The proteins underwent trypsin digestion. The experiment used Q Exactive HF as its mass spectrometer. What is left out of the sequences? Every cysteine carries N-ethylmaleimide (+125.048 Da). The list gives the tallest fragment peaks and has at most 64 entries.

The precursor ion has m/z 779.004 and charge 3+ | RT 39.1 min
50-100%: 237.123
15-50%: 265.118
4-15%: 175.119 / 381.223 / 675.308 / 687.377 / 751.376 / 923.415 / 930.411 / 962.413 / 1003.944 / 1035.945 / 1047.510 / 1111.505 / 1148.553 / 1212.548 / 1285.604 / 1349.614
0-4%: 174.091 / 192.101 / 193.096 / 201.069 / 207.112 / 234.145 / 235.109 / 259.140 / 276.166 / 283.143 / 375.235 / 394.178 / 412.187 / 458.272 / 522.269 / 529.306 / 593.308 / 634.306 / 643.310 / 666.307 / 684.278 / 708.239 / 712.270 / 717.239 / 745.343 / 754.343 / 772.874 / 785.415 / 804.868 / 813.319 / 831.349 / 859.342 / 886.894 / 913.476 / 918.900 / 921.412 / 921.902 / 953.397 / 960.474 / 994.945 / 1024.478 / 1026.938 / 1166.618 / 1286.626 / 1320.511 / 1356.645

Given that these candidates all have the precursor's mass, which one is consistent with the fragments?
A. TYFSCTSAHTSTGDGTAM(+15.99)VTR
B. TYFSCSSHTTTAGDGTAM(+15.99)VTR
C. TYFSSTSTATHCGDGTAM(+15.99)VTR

Option A. Count of matched b and y ions: 19 for A, 13 for B and 12 for C.

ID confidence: 99%
Labelled peaks: 175.119 [y1], 207.112 [internal FS-CO], 235.109 [internal FS], 237.123 [a2], 259.140 [y2-NH3], 265.118 [b2], 276.166 [y2], 375.235 [y3], 394.178 [b3-H2O], 412.187 [b3], 458.272 [y4-CH4SO], 522.269 [y4], 529.306 [y5-CH4SO], 593.308 [y5], 643.310 [y13-CH4SO^2], 666.307 [y13-H2O^2], 675.308 [y13^2], 687.377 [y7-CH4SO], 745.343 [y15-H2O^2], 751.376 [y7], 754.343 [y15^2], 804.868 [y16^2], 886.894 [y17-CH4SO^2], 918.900 [y17^2], 923.415 [y9], 930.411 [y18-CH4SO^2], 953.397 [y18-H2O^2], 960.474 [y10-CH4SO], 962.413 [y18^2], 1003.944 [y19-CH4SO^2], 1024.478 [y10], 1026.938 [y19-H2O^2], 1035.945 [y19^2], 1047.510 [y11-CH4SO], 1111.505 [y11], 1148.553 [y12-CH4SO], 1212.548 [y12], 1285.604 [y13-CH4SO], 1349.614 [y13], 1356.645 [y14-CH4SO]